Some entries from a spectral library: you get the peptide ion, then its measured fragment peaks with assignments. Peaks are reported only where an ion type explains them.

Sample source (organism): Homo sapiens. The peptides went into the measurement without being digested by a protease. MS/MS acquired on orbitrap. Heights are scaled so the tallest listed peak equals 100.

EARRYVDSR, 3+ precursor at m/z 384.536
[136.076]=59 [immonium Y] [157.109]=6 [y_1-H2O] [173.092]=18 [a_2] [175.119]=50 [y_1] [257.150]=7 [b_4(2+)] [262.152]=81 [y_2] [377.178]=30 [y_3] [378.533]=7 [prec-H2O(3+)]
[436.724]=5 [b_7-H2O(2+)] [437.218]=8 [b_7-NH3(2+)] [476.246]=10 [y_4] [639.310]=9 [y_5] [659.329]=6 [b_5-NH3] [890.449]=52 [b_7] [977.481]=7 [b_8] [1005.523]=21 [y_8-NH3]
[1022.549]=39 [y_8] [1151.593]=100 [prec]
Confidence: 0.99

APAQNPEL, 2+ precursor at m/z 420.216
[132.102]=36 [y_1] [141.103]=17 [a_2] [169.098]=18 [b_2] [222.124]=5 [b_3-H2O] [240.135]=7 [b_3] [243.134]=9 [y_2-H2O] [297.157]=25 [internal PAQ] [314.147]=6 [internal AQN]
[340.190]=6 [y_3-H2O] [358.198]=4 [y_3] [368.193]=16 [b_4] [411.200]=20 [internal PAQN] [454.242]=12 [a_5] [465.210]=18 [b_5-NH3] [482.237]=100 [b_5] [562.264]=4 [b_6-NH3]
[579.290]=3 [b_6]
Confidence: 0.99

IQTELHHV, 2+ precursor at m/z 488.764
[225.124]=21 [b_2-NH3] [237.135]=10 [y_2-H2O] [242.151]=29 [b_2] [255.146]=100 [y_2] [380.193]=10 [internal ELH] [388.209]=7 [internal LHH] [392.205]=44 [y_3] [423.218]=13 [y_7-H2O(2+)]
[454.228]=9 [b_4-H2O] [481.242]=41 [internal TELH] [505.290]=20 [y_4] [616.322]=8 [y_5-H2O] [634.331]=14 [y_5] [717.370]=13 [y_6-H2O] [735.380]=66 [y_6] [845.428]=12 [y_7-H2O]
[846.411]=72 [y_7-NH3] [863.437]=11 [y_7]
Confidence: 0.99